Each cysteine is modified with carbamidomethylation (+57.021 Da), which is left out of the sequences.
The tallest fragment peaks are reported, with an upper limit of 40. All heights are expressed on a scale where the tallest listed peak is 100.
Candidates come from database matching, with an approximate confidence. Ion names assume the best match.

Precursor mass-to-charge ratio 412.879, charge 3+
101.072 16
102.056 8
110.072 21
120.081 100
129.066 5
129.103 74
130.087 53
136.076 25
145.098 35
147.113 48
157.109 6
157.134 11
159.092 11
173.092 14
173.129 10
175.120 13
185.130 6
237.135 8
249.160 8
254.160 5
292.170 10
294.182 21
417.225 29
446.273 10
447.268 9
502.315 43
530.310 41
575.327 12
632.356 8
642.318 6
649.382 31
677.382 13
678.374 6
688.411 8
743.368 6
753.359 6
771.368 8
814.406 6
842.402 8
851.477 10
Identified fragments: F immonium at 120.08 | y(1)-H2O at 129.10 | y(1)-NH3 at 130.09 | y(1) at 147.11 | a(2) at 145.10 | y(2) at 294.18 | Q immonium at 101.07 | b(2) at 173.09 | E immonium at 102.06 | b(7) at 814.41
Call: TAEQLRDEFK, very likely
PTMs: none
Calculated mass: 1235.6146 Da
Share of listed intensity explained: 49%
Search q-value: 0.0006
Protein match: MIF4G domain-containing protein (NCU07868, U9WGE0)
Residues: 615-624
Stretches of unproven order: T1-A2, E3-D7

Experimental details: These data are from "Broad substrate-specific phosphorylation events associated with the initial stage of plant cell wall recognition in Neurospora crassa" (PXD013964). The specimen is from Neurospora crassa. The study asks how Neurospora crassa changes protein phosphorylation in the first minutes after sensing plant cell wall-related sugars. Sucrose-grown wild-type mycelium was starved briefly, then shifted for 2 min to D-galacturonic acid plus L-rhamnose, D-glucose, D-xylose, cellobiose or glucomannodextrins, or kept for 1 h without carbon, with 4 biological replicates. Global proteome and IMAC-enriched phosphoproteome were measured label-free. Experimental condition: strain: FGSC 2489; genotype: wild type; medium: Vogel's salts, pre-grown on 2% sucrose; treatment: cellobiose; dose: 0.5%; time: 2 minute. Proteins were cut into peptides with trypsin. Spectrometer: Q Exactive.